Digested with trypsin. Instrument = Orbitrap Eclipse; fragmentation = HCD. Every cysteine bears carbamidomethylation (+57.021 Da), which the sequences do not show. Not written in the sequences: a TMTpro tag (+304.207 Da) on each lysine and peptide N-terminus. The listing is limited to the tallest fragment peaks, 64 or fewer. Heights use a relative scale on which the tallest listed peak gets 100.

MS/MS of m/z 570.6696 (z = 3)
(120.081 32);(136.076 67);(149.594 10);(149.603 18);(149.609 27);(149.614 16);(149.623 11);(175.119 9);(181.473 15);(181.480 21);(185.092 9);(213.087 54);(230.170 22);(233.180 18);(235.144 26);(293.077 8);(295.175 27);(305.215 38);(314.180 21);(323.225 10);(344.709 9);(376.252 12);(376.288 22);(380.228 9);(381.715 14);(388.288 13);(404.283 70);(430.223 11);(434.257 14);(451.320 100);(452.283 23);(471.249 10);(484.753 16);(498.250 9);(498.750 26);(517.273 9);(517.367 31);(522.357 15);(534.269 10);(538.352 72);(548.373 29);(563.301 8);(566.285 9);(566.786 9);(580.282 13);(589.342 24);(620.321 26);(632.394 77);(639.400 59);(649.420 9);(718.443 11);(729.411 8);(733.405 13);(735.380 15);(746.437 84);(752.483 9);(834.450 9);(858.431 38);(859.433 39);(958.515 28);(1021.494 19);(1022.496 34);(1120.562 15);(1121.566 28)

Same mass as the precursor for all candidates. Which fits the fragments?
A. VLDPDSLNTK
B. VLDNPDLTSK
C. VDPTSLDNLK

B - VLDNPDLTSK.

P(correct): 0.99
Peak assignments: 305.215: intact tag; 376.288: a1; 404.283: b1; 434.257: y5(2+); 451.320: y1; 517.367: b2; 538.352: y2; 632.394: b3; 639.400: y3; 718.443: a4; 729.411: b4-NH3; 746.437: b4; 752.483: y4; 958.515: b6